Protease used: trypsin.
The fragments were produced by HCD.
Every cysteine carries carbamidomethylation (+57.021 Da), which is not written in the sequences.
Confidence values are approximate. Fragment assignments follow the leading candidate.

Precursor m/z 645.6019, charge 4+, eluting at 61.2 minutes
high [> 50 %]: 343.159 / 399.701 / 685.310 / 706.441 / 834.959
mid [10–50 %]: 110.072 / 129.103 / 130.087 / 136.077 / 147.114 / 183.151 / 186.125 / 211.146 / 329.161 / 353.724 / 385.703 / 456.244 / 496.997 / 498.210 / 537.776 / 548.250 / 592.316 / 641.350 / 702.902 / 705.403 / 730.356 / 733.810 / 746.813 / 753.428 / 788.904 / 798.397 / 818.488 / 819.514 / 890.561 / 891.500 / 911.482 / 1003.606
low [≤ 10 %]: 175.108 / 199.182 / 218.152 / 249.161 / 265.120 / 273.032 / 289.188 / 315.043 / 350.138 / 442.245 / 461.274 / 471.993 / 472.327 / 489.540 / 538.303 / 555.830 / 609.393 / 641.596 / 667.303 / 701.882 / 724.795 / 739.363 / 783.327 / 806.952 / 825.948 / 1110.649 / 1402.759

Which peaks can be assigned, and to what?
147.114 y1; 218.152 y2; 289.188 y3; 461.274 y5; 592.316 y6; 705.403 y7; 818.488 y8; 1003.606 y10; 702.902 y15++; 753.428 y16++; 834.959 y17++; 891.500 y18++; 548.250 b4; 685.310 b5; 343.159 b5++; 798.397 b6; 399.701 b6++; 911.482 b7; 456.244 b7++; 537.776 b8++; 739.363 b13++; 788.904 b14++; 129.103 y1-H2O; 130.087 y1-NH3; 825.948 y17-H2O++; 667.303 b5-H2O; 730.356 b13-H2O++; 641.350 precursor-NH3++++; 186.125 int GK; 265.120 int YT; 110.072 immonium H; 136.077 immonium Y; 641.596 precursor-NH3++++ isotope

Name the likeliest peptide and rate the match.
1) ERFDHILYTGSTGVGKIIMTAAAK: 99%

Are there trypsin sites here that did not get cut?
The missed-cleavage count is 2, with no cut after R2 and K16.

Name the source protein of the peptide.
Aldehyde dehydrogenase, dimeric NADP-preferring (ALDH3A1, P30838), residues 179 to 202.

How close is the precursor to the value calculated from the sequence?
+8.0 ppm, based on a calculated m/z of 645.5967.